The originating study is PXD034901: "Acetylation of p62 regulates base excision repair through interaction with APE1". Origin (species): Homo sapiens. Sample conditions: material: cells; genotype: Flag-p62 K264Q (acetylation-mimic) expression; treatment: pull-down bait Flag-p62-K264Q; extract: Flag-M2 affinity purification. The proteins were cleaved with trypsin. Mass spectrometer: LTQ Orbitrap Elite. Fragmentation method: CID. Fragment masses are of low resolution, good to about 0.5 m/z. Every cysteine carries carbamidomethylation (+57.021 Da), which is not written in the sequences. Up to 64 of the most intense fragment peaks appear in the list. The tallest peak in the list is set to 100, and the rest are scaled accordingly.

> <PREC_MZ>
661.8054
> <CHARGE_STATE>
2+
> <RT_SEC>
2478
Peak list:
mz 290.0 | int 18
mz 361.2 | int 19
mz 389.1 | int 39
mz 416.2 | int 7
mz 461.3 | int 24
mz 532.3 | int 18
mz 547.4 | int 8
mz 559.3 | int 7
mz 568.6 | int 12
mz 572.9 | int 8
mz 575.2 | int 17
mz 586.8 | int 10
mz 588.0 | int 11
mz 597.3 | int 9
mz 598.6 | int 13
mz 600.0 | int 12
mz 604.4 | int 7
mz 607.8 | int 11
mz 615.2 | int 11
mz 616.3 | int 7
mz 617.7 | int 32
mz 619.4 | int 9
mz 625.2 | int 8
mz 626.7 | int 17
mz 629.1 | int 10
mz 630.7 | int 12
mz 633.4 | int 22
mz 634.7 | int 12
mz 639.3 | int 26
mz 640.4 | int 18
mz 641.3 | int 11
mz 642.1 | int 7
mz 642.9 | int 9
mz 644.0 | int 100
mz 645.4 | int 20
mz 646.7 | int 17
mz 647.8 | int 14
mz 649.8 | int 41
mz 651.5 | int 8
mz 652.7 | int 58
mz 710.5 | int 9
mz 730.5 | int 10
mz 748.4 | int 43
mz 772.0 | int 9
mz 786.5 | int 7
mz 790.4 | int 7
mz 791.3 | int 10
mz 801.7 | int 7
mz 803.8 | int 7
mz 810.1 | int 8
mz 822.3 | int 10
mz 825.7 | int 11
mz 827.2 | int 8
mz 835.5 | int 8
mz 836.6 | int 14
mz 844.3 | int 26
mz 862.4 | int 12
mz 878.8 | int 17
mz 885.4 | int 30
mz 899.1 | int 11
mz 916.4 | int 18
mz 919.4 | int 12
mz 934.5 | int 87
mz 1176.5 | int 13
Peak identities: {"b2": 290.0, "a3": 361.2, "b3": 389.1, "y4": 461.3, "y5": 532.3, "a4": 547.4, "b4": 575.2, "y6-H2O": 615.2, "y6": 633.4, "p-H2O(2+)": 652.7, "y7": 748.4, "b6": 791.3, "b7-H2O": 844.3, "b7": 862.4, "y8-H2O": 916.4, "b8": 919.4, "y8": 934.5, "b10": 1176.5}
Candidates, best first:
- [Formyl]-FNVWDTAGQEK (confidence 85%)
Modified residues: formylation on the N-terminus
Chemical formula: C59H83N15O20
Calculated mass: 1321.5939 Da
Precursor error: +1.8 ppm
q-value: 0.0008
From protein: GTP-binding nuclear protein Ran (RAN, P62826)
Residues: 61-71
Species: Homo sapiens
Order not shown by the fragments: F1-N2, Q9-E10